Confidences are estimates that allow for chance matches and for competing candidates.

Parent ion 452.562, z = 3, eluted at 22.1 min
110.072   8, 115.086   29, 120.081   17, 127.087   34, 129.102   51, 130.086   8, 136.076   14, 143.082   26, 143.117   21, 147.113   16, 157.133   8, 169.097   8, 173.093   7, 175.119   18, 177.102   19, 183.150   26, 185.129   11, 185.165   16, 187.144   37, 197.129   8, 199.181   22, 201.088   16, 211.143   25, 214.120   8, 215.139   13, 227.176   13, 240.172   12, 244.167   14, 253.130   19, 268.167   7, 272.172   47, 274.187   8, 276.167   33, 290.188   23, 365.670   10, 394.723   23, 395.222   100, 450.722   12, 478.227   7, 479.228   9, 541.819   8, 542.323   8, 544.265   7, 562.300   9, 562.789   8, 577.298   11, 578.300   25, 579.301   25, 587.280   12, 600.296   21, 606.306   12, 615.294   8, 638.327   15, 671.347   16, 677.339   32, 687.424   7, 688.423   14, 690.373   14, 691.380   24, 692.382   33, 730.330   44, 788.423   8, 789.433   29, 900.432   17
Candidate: AAAEIGIN(+0.98)ATHMR (0.80) or none of these (0.20)
Marked peaks:
110.072: immonium H
115.086: a2+
143.082: b2+
175.119: y1+
214.120: b3+
365.670: y6++
450.722: y8++
544.265: y4+
730.330: y6+
900.432: y8+

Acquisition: The specimen is from Scophthalmus maximus. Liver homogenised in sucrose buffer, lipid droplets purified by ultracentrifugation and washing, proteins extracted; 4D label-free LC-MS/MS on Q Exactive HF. Sample conditions: material: liver lipid droplets; time: 48 hours post-injection; treatment: PBS injection (control). Cleaved with trypsin. The fragmentation method was HCD, and the measurements were made on Q Exactive HF.